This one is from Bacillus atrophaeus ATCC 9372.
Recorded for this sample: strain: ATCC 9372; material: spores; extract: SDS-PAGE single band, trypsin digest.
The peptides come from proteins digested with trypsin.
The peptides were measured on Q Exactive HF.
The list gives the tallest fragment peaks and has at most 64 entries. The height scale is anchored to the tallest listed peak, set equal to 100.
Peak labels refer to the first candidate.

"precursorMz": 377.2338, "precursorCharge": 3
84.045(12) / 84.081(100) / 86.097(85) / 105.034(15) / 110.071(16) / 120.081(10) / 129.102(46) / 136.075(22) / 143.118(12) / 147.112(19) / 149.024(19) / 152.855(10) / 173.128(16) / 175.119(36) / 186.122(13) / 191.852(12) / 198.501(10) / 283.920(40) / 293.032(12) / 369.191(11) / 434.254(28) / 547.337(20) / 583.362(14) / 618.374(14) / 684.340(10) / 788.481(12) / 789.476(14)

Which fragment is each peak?
175.119 y1 | 434.254 y3 | 547.337 y4 | 618.374 y5 | 788.481 y7 | 583.362 b6 | 84.081 K-NH3 immonium | 86.097 L/I immonium

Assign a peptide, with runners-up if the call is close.
KNVGLALMKR, 0.99